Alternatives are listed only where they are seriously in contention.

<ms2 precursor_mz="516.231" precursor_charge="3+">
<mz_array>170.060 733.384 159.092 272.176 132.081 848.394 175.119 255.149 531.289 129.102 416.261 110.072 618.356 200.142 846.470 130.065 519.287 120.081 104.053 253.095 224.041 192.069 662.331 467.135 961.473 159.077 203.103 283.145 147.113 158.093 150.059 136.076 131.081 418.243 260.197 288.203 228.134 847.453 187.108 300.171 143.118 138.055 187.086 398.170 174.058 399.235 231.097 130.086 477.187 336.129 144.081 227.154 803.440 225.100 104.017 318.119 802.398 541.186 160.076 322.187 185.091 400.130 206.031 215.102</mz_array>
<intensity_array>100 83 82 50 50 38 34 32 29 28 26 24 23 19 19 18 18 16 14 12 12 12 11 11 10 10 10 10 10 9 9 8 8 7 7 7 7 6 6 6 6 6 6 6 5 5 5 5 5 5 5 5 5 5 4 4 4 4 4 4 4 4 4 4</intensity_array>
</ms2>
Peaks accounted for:
175.119 y1
288.203 y2
416.261 y3
531.289 y4
662.331 y5
848.394 y7
961.473 y8
158.093 y1-NH3
399.235 y3-NH3
400.130 int M[+15.9949]DH
104.053 Imm-M
110.072 Imm-H
159.092 Imm-W
Match: WM[+15.9949]DHIDAMDQLR [confident]
PTMs: oxidation on M2 | Chemical formula: C65H99N19O21S2 | Bond coverage: 7 of 11

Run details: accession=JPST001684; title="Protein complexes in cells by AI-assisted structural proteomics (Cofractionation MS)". The sample was sourced from Bacillus subtilis subsp. subtilis str. 168. Proteolytic enzyme: trypsin. Acquired on Q Exactive.